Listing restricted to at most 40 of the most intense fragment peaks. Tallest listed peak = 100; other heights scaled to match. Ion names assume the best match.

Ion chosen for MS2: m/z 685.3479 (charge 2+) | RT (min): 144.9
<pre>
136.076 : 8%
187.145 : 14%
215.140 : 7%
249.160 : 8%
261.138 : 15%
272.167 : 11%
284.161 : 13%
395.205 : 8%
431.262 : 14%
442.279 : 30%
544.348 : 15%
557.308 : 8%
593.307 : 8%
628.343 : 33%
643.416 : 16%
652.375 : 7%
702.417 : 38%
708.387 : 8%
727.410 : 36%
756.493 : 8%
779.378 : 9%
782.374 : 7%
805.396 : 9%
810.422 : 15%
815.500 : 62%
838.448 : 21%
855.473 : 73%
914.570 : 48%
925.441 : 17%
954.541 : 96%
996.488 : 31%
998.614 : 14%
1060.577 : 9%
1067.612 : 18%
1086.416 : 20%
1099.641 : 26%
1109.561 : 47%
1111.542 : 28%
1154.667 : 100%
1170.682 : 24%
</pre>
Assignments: 136.076 [imm Y]; 810.422 [y7]; 925.441 [y8]; 996.488 [y9]; 1109.561 [y10]
Putative peptide: LM[+15.9949]LADGGSWLYK
Confidence: 90%
Runners-up: none in contention
Modified residues: oxidation on M2 | Precursor mass error: +4.7 ppm | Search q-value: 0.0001 | Measured neutral mass: 1368.681 Da | Residues whose order the peaks leave open: L1-M2, G6-K12
Probably co-isolated: TLGVNQLVIAVNK [z=2] - 215.140 [b2]; 431.262 [y4]; 544.348 [y5]; 643.416 [y6]; 756.493 [y7]

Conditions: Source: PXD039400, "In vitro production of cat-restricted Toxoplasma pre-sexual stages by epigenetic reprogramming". The study's record names Homo sapiens and Toxoplasma gondii RH. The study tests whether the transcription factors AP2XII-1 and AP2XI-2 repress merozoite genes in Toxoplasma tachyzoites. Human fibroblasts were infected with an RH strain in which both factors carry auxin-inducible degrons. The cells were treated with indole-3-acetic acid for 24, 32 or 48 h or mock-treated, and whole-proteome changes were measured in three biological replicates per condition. The sample: strain: RH AP2XII-1 mAID / AP2XI-2 mAID; material: infected human foreskin fibroblast cells; genotype: AP2XII-1 and AP2XI-2 conditional double knockdown (auxin-inducible degron); treatment: indole-3-acetic acid (AP2 depletion); time: 48 h; medium: DMEM with 10% fetal bovine serum. The sample was digested using trypsin. Instrument: Q Exactive HF.